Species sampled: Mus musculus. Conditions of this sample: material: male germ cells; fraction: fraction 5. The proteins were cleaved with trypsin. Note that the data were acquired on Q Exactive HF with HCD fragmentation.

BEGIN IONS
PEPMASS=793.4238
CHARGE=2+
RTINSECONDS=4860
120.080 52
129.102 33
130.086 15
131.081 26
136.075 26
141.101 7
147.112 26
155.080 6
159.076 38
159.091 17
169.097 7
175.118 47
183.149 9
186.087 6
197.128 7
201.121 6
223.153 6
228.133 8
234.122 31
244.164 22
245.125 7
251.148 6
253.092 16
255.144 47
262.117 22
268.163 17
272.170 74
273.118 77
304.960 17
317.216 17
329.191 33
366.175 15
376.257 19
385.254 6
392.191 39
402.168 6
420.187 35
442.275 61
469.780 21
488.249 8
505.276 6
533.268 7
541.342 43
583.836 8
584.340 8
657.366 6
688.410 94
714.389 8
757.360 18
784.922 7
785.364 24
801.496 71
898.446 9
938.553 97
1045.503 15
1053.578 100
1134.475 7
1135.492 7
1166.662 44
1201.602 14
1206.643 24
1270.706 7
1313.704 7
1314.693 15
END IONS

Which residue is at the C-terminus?
It is arginine (R).

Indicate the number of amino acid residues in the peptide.
A total of 14 residues.

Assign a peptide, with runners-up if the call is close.
SANFLDHLFVGIPR (confidence 99%)

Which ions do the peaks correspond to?
175.118 y1+, 272.170 y2+, 385.254 y3+, 442.275 y4+, 541.342 y5+, 688.410 y6+, 801.496 y7+, 938.553 y8+, 469.780 y8++, 1053.578 y9+, 1166.662 y10+, 583.836 y10++, 657.366 y11++, 714.389 y12++, 159.076 b2+, 273.118 b3+, 420.187 b4+, 533.268 b5+, 898.446 b8+, 1045.503 b9+, 1201.602 b11+, 255.144 y2-NH3+, 131.081 a2+, 245.125 a3+, 392.191 a4+, 505.276 a5+, 186.087 int AN, 223.153 int HL-CO, 234.122 int NF-CO, 251.148 int HL, 253.092 int DH, 262.117 int NF, 268.163 int GIP, 366.175 int LDH, 120.080 immonium F, 584.340 y10++ isotope

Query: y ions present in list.
y1, y2, y3, y4, y5, y6, y7, y8, y9, y10, y11 and y12.

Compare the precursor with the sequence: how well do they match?
The expected m/z is 793.4279, making the error -5.2 ppm.